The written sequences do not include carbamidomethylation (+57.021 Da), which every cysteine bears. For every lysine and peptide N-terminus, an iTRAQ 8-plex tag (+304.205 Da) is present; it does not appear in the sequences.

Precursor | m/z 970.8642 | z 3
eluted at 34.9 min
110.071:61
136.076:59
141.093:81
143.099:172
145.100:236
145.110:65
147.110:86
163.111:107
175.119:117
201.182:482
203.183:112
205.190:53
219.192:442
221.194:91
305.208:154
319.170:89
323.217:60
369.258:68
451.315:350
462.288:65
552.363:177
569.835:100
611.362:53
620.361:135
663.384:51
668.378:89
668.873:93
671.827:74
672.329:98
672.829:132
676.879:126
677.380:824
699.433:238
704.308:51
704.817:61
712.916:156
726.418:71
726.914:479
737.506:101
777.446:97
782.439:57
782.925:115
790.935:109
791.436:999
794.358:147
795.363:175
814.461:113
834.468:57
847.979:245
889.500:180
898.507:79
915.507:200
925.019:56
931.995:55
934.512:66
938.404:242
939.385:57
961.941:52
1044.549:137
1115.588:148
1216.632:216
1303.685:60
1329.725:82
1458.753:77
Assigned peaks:
369.258: b(1)^2
451.315: y(1)
462.288: b(3)^2
552.363: y(2)
569.835: b(5)^2
611.362: b(6)-H2O^2
620.361: b(6)^2
668.378: b(7)-H2O^2
668.873: b(7)-NH3^2
677.380: b(7)^2
699.433: y(3)
726.914: b(8)^2
737.506: b(1)
782.439: b(9)-H2O^2
782.925: b(9)-NH3^2
791.436: b(9)^2
814.461: y(4)
847.979: b(10)^2
889.500: b(11)-H2O^2
898.507: b(11)^2
915.507: y(5)
925.019: b(12)-H2O^2
1044.549: y(6)
1115.588: y(7)
1216.632: y(8)
1329.725: y(9)
1458.753: y(10)
Best match: KGESQTNVEITAETDFTK
Assignment confidence: firm
PTMs: only the fixed ones | Theoretical neutral mass: 2909.5750 Da | Precursor error: -1.5 ppm | Matched intensity: 55% | From protein: T-complex protein 1 subunit gamma (C7M84_004987, A0A3R7MH58) | Residues: 251-268 | Organism: Penaeus vannamei | Neutral mass: 2909.571 Da | Stretches of unproven order: G2-E3, S4-Q5

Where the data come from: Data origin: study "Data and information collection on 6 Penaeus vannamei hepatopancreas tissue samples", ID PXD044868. Source organism: Penaeus vannamei. The sample: material: hepatopancreas; treatment: white spot syndrome virus infection; time: 12 h post infection. Protein digestion was performed with trypsin. What were the spectra measured on? Q Exactive HF.